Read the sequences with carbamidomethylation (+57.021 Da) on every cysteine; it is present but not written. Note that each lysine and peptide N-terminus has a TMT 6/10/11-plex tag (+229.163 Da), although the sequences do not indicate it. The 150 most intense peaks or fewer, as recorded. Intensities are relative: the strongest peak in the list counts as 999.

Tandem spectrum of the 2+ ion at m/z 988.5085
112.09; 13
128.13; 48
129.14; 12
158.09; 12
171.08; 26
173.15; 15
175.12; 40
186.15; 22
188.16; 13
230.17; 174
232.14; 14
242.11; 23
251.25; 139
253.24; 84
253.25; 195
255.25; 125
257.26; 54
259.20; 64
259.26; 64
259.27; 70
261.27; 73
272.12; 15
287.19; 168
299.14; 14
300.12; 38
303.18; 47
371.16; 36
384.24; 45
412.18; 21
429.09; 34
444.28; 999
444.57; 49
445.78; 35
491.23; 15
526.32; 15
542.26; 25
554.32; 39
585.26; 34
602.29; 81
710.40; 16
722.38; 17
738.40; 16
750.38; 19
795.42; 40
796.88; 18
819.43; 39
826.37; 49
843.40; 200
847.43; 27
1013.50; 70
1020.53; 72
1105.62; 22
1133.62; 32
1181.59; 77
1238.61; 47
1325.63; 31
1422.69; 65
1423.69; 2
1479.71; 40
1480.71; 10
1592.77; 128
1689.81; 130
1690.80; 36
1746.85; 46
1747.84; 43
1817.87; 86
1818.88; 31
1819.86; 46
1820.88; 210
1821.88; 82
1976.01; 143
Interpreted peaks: 175.12 [y1], 232.14 [y2], 303.18 [y3], 602.29 [y6], 843.40 [y9], 1013.50 [y11], 1181.59 [y13], 1238.61 [y14], 1325.63 [y15], 1422.69 [y16], 1479.71 [y17], 1592.77 [y18], 796.88 [y18^2], 1689.81 [y19], 287.19 [b1], 384.24 [b2], 554.32 [b4], 738.40 [b6], 795.42 [b7], 1020.53 [b10], 1133.62 [b11], 158.09 [y1-17], 585.26 [y6-17], 826.37 [y9-17], 259.20 [a1], 526.32 [a4], 710.40 [a6], 1105.62 [a11], 1976.01 [prec], 242.11 [internal-GPS], 299.14 [internal-GPSG], 300.12 [internal-P[Oxidation]GE], 371.16 [internal-AP[Oxidation]GE], 412.18 [internal-P[Oxidation]GPSG], 112.09 [imm. R-17], 230.17 [tag ion], 128.13 [reporter], 129.14 [reporter], 1423.69 [y16 13C], 1480.71 [y17 13C], 1690.80 [y19 13C]
Likeliest peptide: GPP[Oxidation]GPSGPAGLP[Oxidation]GAP[Oxidation]GEAGR
Confidence: leaning, 75%
Runners-up: nothing close

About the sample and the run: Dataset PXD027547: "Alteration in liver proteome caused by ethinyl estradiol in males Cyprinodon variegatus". The sample was obtained from Cyprinodon variegatus. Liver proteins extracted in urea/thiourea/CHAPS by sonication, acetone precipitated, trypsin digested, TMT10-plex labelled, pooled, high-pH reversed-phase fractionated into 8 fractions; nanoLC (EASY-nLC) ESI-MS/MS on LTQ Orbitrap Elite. Conditions of this sample: run type: fraction series; material: liver; sex: male; TMT mix: 5 ethinyl estradiol 100 ng/L pools and 5 solvent control (DMSO) pools; time: 7 days exposure. Peptides were produced with trypsin as the protease. What were the spectra measured on? LTQ Orbitrap Elite.